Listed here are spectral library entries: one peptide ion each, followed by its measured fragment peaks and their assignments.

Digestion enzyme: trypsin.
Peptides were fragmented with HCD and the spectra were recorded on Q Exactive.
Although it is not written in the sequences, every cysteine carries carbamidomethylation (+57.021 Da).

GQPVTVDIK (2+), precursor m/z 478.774
110.0715	4	?
120.0806	6	?
129.0655	10	?
129.1022	19	y_1-H2O
130.0860	4	y_1-NH3
133.0606	3	?
136.0754	3	?
141.0655	6	?
147.1125	10	y_1
152.0341	9	?
155.0805	4	?
157.1328	5	?
158.0918	7	a_2
169.0603	20	b_2-NH3
169.1335	14	?
173.1280	5	?
175.1186	29	?
183.0766	8	?
185.1278	3	?
185.1645	14	?
186.0870	16	b_2
197.1276	9	?
199.1806	4	?
201.1228	14	?
208.0310	5	?
212.1036	4	?
213.1583	3	?
229.1187	10	?
240.0965	5	?
240.1343	3	?
250.1180	6	?
257.1233	3	?
260.1967	16	y_2
268.1656	19	?
269.1242	4	?
287.1345	5	?
296.1600	14	?
298.1750	6	?
304.1599	12	?
316.1491	6	?
367.2316	7	?
375.2220	5	y_3
386.2339	4	y_7^2+
395.2291	3	?
397.1792	3	?
402.2434	3	?
409.1695	5	?
414.2083	5	?
415.1942	6	?
432.2188	38	?
501.3125	7	?
512.2706	16	?
543.2499	18	?
544.2408	6	?
561.2612	100	?
563.2609	4	?
574.3191	3	?
575.3392	15	y_5
624.3112	4	?
660.3293	63	?
672.3806	20	?
674.4022	6	y_6
771.4586	18	y_7
773.4185	5	?
Probability: 99%

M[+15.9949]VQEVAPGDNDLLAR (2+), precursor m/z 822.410
155.1174	6	?
175.1186	7	y_1
183.1133	2	b_2-CH4SO
208.0642	2	?
208.0883	2	?
219.1159	30	a_2
228.1343	3	internal VQ
230.1146	2	internal QE-CO
240.0977	3	internal QE-H2O
241.0806	2	?
246.1561	4	y_2
247.1105	19	b_2
258.1078	18	internal QE
301.8587	2	?
311.1711	8	b_3-CH4SO
312.1535	2	?
318.1485	2	?
339.1633	4	internal VQE-H2O
340.1490	6	?
357.1765	15	internal VQE
358.1401	3	b_3-NH3
358.1858	2	?
359.2396	3	y_3
367.1617	4	?
375.1687	24	b_3
384.1554	2	?
385.1708	4	?
410.2037	3	?
411.1882	3	?
428.2109	2	internal QEVA
440.2125	7	b_4-CH4SO
466.2292	3	?
472.3235	16	y_4
476.2193	2	a_4
484.2387	3	?
485.7516	6	y_9^2+
486.2610	2	?
487.1851	3	b_4-NH3
504.2109	24	b_4
539.2852	2	b_5-CH4SO
575.2775	5	?
603.2791	7	b_5
610.3221	3	b_6-CH4SO
674.3167	2	b_6
681.3375	2	?
690.3435	5	y_13-H2O^2+
701.3934	18	y_6
816.4123	2	y_7
873.4438	10	y_8
952.4791	2	y_9-H2O
953.4669	4	y_9-NH3
970.4930	100	y_9
1023.5111	4	y_10-H2O
1041.5289	57	y_10
1140.6007	24	y_11
1141.5842	8	?
1142.6106	2	?
1251.6300	2	y_12-H2O
1269.6456	17	y_12
1270.6287	7	?
1379.6975	2	y_13-H2O
1380.6646	6	?
1381.6859	2	?
1397.7052	7	y_13
Probability: 99%

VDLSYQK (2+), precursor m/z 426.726
110.0712	3	?
120.0809	4	?
129.0661	6	?
129.1020	11	y_1-H2O
130.0864	6	y_1-NH3
136.0756	23	Imm-Y
143.1179	4	?
147.1126	12	y_1
159.1127	5	?
169.0970	17	?
173.1283	10	?
175.1187	9	?
181.0971	4	?
187.1076	21	a_2
201.1230	12	?
212.1028	4	?
215.1021	17	b_2
223.1070	9	?
229.1184	5	?
239.1500	3	?
240.0976	2	?
240.1340	4	?
246.1804	4	?
246.9216	3	?
251.1021	6	?
257.1603	10	y_2-H2O
258.1435	18	y_2-NH3
275.1017	2	?
275.1702	13	y_2
280.8661	7	?
286.1507	4	?
290.7968	6	?
292.1288	11	?
298.1393	7	internal DLS-H2O
298.8224	3	?
303.1758	2	?
308.8069	38	?
314.8175	4	?
316.1511	7	internal DLS
318.7916	71	?
325.8103	4	?
326.8159	19	?
330.8135	2	?
336.8021	100	?
344.8233	3	?
346.1750	4	?
354.8126	9	?
363.7890	16	?
379.1577	4	internal SYQ
381.2124	3	?
381.7995	24	?
408.7860	4	?
438.2343	12	y_3
461.2045	4	?
466.2394	6	?
481.2837	3	?
491.2805	3	?
525.2657	22	y_4
553.2716	21	?
638.3485	19	y_5
652.3406	16	?
736.3532	3	y_6-NH3
739.3722	21	?
753.3762	22	y_6
Probability: 99%

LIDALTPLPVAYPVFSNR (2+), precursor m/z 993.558
110.0714	51	?
120.0808	18	Imm-F
126.0788	53	?
130.0648	63	?
132.1016	24	?
136.0755	50	Imm-Y
141.1021	36	?
147.0768	28	?
154.0733	52	?
159.0913	59	?
169.0968	68	?
170.0594	24	?
173.0923	17	?
175.0709	18	?
175.1190	17	y_1
183.1491	26	?
185.0914	24	?
185.1647	29	?
187.1439	17	?
199.1080	16	?
199.1805	31	a_2
201.1232	20	?
212.1034	17	?
214.0826	16	?
215.1379	40	?
227.1748	23	b_2
232.1397	59	?
233.1271	27	?
233.1496	86	?
261.1230	23	?
270.1441	56	?
286.1761	19	internal ALT
300.1546	35	internal IDA
342.2014	24	b_3
357.1746	19	?
383.2352	34	?
389.1825	32	?
401.2421	70	?
413.2385	37	b_4
437.2861	33	?
447.2711	17	?
465.2820	48	?
488.2699	20	?
496.2745	22	?
503.2606	22	?
605.7949	23	?
643.3149	28	?
707.3129	28	?
714.3480	29	?
719.3870	27	y_6
778.3502	35	?
823.4482	26	?
834.3862	31	?
844.5059	18	?
882.4368	16	y_7
938.4816	31	?
978.4645	22	?
995.4942	16	?
1109.5371	17	?
1147.5992	30	?
1149.6014	54	y_10
1210.5833	18	?
1359.7417	100	y_12
1460.7838	24	y_13
Probability: 99%

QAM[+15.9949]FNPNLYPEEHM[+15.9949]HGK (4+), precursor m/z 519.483
110.0715	3	Imm-H
120.0810	8	Imm-F
129.1024	3	y_1-H2O
130.0864	1	y_1-NH3
136.0755	11	Imm-Y
147.1126	2	y_1
149.0446	17	?
167.0552	25	?
167.0810	1	?
168.0552	2	?
175.1193	2	?
184.1078	1	?
199.1082	1	?
200.1032	1	b_2
200.1400	1	?
204.1353	2	y_2
212.1022	5	?
221.0850	2	?
223.0632	6	?
225.0427	3	?
227.1017	1	?
233.1639	5	?
239.0944	10	?
249.1599	2	?
260.1234	2	?
260.1981	2	?
261.1589	1	?
280.1658	2	?
281.0500	11	?
282.1185	2	?
299.0609	100	?
325.1837	1	?
326.9653	2	?
330.1108	6	b_3-NH3
341.0172	2	?
341.1908	2	y_3
344.9753	17	?
355.0704	2	?
359.0278	13	?
359.0740	1	?
368.6632	1	y_6-H2O^2+
372.6926	2	?
405.2199	1	?
415.0359	21	?
442.1911	1	y_7^2+
443.2279	4	?
458.7166	3	y_8-CH4SO^2+
488.2800	4	?
490.7151	10	y_8^2+
501.3018	2	?
526.2493	1	?
527.2338	1	?
543.3267	2	?
545.2321	1	?
546.1939	1	?
572.2510	1	y_9^2+
590.2377	2	b_5-H2O
607.3255	1	?
625.2881	1	y_5
717.3756	2	?
778.3477	4	?
789.4585	1	?
916.4176	3	?
980.4167	4	y_8
Probability: 99%